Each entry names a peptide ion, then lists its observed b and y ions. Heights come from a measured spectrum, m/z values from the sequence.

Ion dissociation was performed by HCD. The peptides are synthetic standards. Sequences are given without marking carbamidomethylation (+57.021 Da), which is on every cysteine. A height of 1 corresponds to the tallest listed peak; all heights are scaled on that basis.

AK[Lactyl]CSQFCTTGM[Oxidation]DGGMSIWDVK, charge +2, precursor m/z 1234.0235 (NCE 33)
[147.113,0.323] y1
[246.181,0.651] y2
[272.160,1.000] b2
[361.208,0.336] y3
[547.287,0.688] y4
[660.372,0.177] y5
[747.404,0.281] y6
[992.487,0.341] y9
[1107.514,0.118] y10

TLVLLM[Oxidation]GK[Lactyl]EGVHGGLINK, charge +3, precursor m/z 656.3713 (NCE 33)
[147.113,0.156] y1
[215.139,1.000] b2
[244.166,0.035] y4²⁺
[261.156,0.379] y2
[314.207,0.412] b3
[369.716,0.048] y7²⁺
[374.240,0.093] y3
[427.292,0.087] b4
[447.761,0.021] y9²⁺
[512.283,0.018] y10²⁺
[544.345,0.044] y5
[601.367,0.226] y6
[612.341,0.042] y11²⁺
[640.852,0.232] y12²⁺
[714.369,0.328] y13²⁺
[738.426,0.249] y7
[770.911,0.249] y14²⁺
[827.453,0.110] y15²⁺
[837.494,0.036] y8
[876.987,0.049] y16²⁺
[894.516,0.187] y9
[1023.558,0.185] y10
[1223.674,0.043] y11
[1280.696,0.214] y12
[1427.731,0.022] y13

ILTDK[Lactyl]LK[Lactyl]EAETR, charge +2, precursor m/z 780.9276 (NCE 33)
[175.119,0.197] y1
[227.175,0.426] b2
[276.167,0.329] y2
[328.223,0.069] b3
[403.206,0.035] y6²⁺
[405.209,0.159] y3
[443.250,0.049] b4
[459.748,0.012] y7²⁺
[476.246,0.380] y4
[543.308,0.011] b8²⁺
[559.806,0.069] y8²⁺
[605.289,0.549] y5
[617.320,0.017] y9²⁺
[643.366,0.125] b5
[756.450,0.024] b6
[805.405,1.000] y6
[918.489,0.813] y7
[1118.605,0.390] y8
[1233.632,0.492] y9
[1334.680,0.930] y10
[1447.764,0.088] y11

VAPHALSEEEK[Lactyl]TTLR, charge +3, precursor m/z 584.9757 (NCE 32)
[171.113,0.249] b2
[175.119,0.386] y1
[238.634,0.022] b5²⁺
[245.653,0.011] y4²⁺
[288.203,0.167] y2
[338.692,0.017] b7²⁺
[345.711,0.149] y5²⁺
[389.251,0.425] y3
[403.214,0.071] b8²⁺
[405.224,0.061] b4
[410.232,0.043] y6²⁺
[467.735,0.027] b9²⁺
[474.753,0.004] y7²⁺
[476.262,0.143] b5
[490.298,1.000] y4
[539.275,0.005] y8²⁺
[582.791,0.008] y9²⁺
[589.346,0.172] b6
[632.314,0.009] b11²⁺
[676.378,0.086] b7
[690.414,0.434] y5
[743.381,0.030] y12²⁺
[791.907,0.040] y13²⁺
[805.420,0.154] b8
[819.457,0.208] y6
[827.426,0.035] y14²⁺
[934.463,0.114] b9
[948.500,0.144] y7
[1063.505,0.152] b10
[1164.574,0.073] y9
[1277.658,0.023] y10
[1348.695,0.090] y11

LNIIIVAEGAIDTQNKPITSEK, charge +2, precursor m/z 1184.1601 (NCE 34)
[147.113,0.048] y1
[228.134,1.000] b2
[341.218,0.983] b3
[363.187,0.070] y3
[454.302,0.516] b4
[464.235,0.116] y4
[567.386,0.138] b5
[666.455,0.037] b6
[674.372,0.483] y6
[737.492,0.024] b7
[751.396,0.027] y14²⁺
[802.467,0.133] y7
[916.510,0.096] y8
[923.556,0.021] b9
[1044.568,0.032] y9
[1145.616,0.210] y10
[1260.643,0.151] y11
[1373.727,0.114] y12
[1444.764,0.048] y13
[1501.786,0.193] y14
[1630.828,0.120] y15
[1701.865,0.159] y16
[1800.934,0.128] y17
[1914.018,0.042] y18

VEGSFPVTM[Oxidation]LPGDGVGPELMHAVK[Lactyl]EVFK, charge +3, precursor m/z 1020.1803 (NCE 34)
[147.113,0.200] y1
[197.128,0.261] y3²⁺
[229.118,0.384] b2
[286.140,0.200] b3
[294.181,0.288] y2
[373.172,0.113] b4
[393.250,0.126] y3
[515.290,0.076] y8²⁺
[522.292,0.092] y4
[722.408,0.167] y5
[750.400,0.051] y12²⁺
[778.911,0.219] y13²⁺
[821.477,0.146] y6
[828.445,0.047] y14²⁺
[856.956,0.203] y15²⁺
[892.514,0.237] y7
[942.980,0.066] y17²⁺
[991.506,1.000] y18²⁺
[1029.573,0.348] y8
[1048.048,0.175] y19²⁺
[1160.613,0.286] y9
[1172.090,0.102] y21²⁺
[1270.150,0.101] y23²⁺
[1273.697,0.082] y10
[1499.793,0.211] y12
[1556.814,0.397] y13
[1712.904,0.100] y15
[1982.005,0.271] y18

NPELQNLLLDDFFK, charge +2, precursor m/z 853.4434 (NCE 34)
[147.113,0.225] y1
[212.103,1.000] b2
[294.181,0.489] y2
[341.146,0.938] b3
[441.250,0.420] y3
[449.239,0.005] y7²⁺
[454.230,0.228] b4
[556.277,0.525] y4
[582.288,0.136] b5
[671.304,0.584] y5
[696.331,0.074] b6
[784.388,0.767] y6
[796.422,0.080] y13²⁺
[809.415,0.094] b7
[897.472,0.805] y7
[922.499,0.044] b8
[1010.556,0.400] y8
[1035.583,0.009] b9
[1124.599,0.704] y9
[1252.657,0.378] y10
[1265.637,0.014] b11
[1365.741,0.514] y11
[1494.784,0.116] y12
[1591.837,0.006] y13

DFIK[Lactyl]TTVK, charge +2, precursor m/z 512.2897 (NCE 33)
[147.113,0.190] y1
[246.181,0.079] y2
[263.103,0.371] b2
[324.700,0.004] y5²⁺
[347.229,0.141] y3
[376.187,0.018] b3
[381.242,0.151] y6²⁺
[448.277,0.366] y4
[454.776,0.014] y7²⁺
[576.303,0.019] b4
[648.393,1.000] y5
[677.350,0.006] b5
[761.477,0.754] y6
[877.467,0.006] b7
[908.545,0.008] y7